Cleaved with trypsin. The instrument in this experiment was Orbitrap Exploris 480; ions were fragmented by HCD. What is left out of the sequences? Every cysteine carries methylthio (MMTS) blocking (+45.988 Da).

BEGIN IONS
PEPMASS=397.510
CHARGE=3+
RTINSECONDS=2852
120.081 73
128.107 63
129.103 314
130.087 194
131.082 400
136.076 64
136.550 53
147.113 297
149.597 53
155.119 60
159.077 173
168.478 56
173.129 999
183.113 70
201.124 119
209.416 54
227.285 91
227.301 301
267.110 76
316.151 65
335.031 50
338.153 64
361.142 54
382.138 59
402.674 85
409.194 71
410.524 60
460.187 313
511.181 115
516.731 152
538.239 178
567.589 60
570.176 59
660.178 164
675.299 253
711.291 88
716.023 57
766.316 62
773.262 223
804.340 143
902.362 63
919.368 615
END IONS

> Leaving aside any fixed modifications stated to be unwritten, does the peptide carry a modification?
Nope.

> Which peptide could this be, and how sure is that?
ASIDEHECLK, probability 0.99

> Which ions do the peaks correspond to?
147.113 -> y1; 409.194 -> y3; 538.239 -> y4; 675.299 -> y5; 338.153 -> y5^2; 804.340 -> y6; 402.674 -> y6^2; 919.368 -> y7; 460.187 -> y7^2; 516.731 -> y8^2; 159.077 -> b2; 129.103 -> y1-18; 130.087 -> y1-17; 131.082 -> a2; 173.129 -> internal-SI-28; 183.113 -> internal-SI-18; 201.124 -> internal-SI; 267.110 -> internal-EH; 316.151 -> internal-SID; 382.138 -> internal-DEH; 511.181 -> internal-DEHE

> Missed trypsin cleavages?
Missed cleavages: none.

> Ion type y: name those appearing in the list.
y1, y3, y4, y5, y6, y7 and y8.

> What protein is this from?
UDP-glycosyltransferase 73B1 (UGT73B1, Q8VZE9), residues 271 to 280; number of other genes with the same peptide: 1.